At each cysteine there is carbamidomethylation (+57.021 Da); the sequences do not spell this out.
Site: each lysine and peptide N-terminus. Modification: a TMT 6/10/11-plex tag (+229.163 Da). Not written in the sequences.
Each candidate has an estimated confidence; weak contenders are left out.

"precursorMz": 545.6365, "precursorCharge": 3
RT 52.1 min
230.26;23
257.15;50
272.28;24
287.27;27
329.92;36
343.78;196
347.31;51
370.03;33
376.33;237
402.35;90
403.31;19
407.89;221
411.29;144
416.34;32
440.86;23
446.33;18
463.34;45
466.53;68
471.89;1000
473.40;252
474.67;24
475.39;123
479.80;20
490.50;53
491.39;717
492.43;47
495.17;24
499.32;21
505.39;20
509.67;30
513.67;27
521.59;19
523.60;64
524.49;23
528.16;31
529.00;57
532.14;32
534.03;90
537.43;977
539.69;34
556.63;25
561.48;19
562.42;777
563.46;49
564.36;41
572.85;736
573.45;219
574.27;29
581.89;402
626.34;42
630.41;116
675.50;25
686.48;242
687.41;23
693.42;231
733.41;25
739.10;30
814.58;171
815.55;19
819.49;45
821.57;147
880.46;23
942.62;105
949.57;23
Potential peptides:
1) SQQIQQMADK [secure]
Mods: only the fixed ones | Molecular formula: C63[13C]8H121N17[15N]2O22S | Precursor mass error: +0.8 ppm | Explained intensity: 81% | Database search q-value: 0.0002 | From protein: Isoform 4 of Citron Rho-interacting kinase (CIT, O14578-4) | Protein positions: 725-734 | Species: Homo sapiens | Residues the ladder does not order: S1-Q3
Annotation: 343.78 -> b4^2+, 347.31 -> y4^2+, 376.33 -> y1, 402.35 -> y5-18^2+, 407.89 -> b5^2+, 411.29 -> y5^2+, 471.89 -> b6^2+, 473.40 -> y2-18, 475.39 -> y6^2+, 491.39 -> y2, 492.43 -> y2 isotope, 537.43 -> b7^2+, 562.42 -> y3, 563.46 -> y3 isotope, 572.85 -> b8^2+, 573.45 -> b3, 574.27 -> b3 isotope, 630.41 -> b9^2+, 675.50 -> y4-18, 686.48 -> b4, 687.41 -> b4 isotope, 693.42 -> y4, 814.58 -> b5, 815.55 -> b5 isotope, 821.57 -> y5, 942.62 -> b6, 949.57 -> y6

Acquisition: The sample derives from Homo sapiens. The sample: run type: fraction series; strain: Jurkat; material: cells; health: T-cell acute lymphoblastic leukemia cell line; time: 4 hours; tmt channels: vehicle (DMSO) x3, ALV1 1 µM, ALV2 1 µM; fraction: 18. Peptides were produced with trypsin as the protease. Measured on Orbitrap Fusion Lumos (CID). The fragment scans are low resolution (about ±0.5 m/z).